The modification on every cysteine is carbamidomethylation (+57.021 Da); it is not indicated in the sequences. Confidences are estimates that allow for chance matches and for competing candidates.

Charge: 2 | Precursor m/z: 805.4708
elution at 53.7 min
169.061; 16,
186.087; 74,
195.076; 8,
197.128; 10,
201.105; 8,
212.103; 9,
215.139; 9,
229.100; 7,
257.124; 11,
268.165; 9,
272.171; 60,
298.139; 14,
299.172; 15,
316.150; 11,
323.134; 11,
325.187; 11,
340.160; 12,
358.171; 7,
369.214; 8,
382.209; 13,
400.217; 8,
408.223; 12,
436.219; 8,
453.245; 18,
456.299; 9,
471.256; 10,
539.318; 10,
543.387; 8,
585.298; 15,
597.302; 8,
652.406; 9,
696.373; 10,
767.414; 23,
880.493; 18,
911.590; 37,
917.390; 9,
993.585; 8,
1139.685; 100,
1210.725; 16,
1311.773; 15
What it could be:
1. GQLTAPMPATVVAILK (confidence 90%)
PTMs: none
Molecular formula: C73H128N18O20S
Calculated monoisotopic mass: 1608.9273 Da
Bond coverage: 6 of 15
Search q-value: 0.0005
Protein: Biotin carboxylase (lpg1829, Q5ZUG9)
Position in protein: 605-620
Observed mass: 1608.927 Da
Fragment annotation:
1139.685: y11
186.087: b2
911.590: y9
453.245: b5-H2O
169.061: b2-NH3
1210.725: y12
1311.773: y13
299.172: b3
382.209: b4-H2O
539.318: int(PATVVA)
197.128: int(LT-H2O)
471.256: b5
456.299: y9++
215.139: int(LT)
597.302: int(PMPATV)
369.214: int(PATV)
400.217: b4
543.387: y5
201.105: int(PM-CO)
229.100: int(PM)

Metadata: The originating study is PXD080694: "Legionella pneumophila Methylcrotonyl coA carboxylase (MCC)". Organisms in this study: Legionella pneumophila subsp. pneumophila and Legionella pneumophila subsp. pneumophila str. Philadelphia 1. The sample: strain: Philadelphia 1 (ATCC 33152); extract: StrepXT affinity purification, SDS-PAGE gel band. Protein digestion was performed with trypsin. Run on Orbitrap Exploris 240.